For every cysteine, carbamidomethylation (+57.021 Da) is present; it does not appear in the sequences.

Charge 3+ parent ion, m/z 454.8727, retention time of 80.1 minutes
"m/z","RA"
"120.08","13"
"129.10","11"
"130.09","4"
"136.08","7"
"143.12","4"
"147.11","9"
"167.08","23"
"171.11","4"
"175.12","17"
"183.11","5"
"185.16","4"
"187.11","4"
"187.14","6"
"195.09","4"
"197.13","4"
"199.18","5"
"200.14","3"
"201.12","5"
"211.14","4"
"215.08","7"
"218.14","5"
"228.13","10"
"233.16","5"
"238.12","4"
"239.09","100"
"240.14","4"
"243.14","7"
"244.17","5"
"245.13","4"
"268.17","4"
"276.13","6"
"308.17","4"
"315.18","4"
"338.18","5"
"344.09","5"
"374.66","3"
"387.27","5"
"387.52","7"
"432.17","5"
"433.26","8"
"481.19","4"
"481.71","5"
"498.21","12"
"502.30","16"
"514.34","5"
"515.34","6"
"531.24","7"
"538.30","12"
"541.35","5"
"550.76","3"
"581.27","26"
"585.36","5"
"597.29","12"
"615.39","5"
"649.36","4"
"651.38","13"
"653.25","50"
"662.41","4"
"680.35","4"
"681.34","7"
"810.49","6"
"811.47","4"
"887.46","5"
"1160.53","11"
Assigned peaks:
* 653.25 = b6
* 175.12 = y1
* 597.29 = y4
* 498.21 = y3
* 136.08 = imm Y
* 531.24 = y8²⁺
* 387.52 = y9³⁺
* 481.71 = y7²⁺
* 338.18 = y2
* 432.17 = y6²⁺
* 481.19 = y3-NH3
Plausible peptides:
1. SDVVVDIVCYR with a calcium ion in place of two protons (+37.947 Da); the site is not settled (good)

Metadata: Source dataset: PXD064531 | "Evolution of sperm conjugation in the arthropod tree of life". Sample details: organism: Cuerna striata; material: spermatostyles (pooled from several males); extract: SDS-PAGE gel slice, in-gel tryptic digest; fraction: gel slice 2. Cleavage enzyme: trypsin. MS/MS acquired on Orbitrap Fusion Lumos.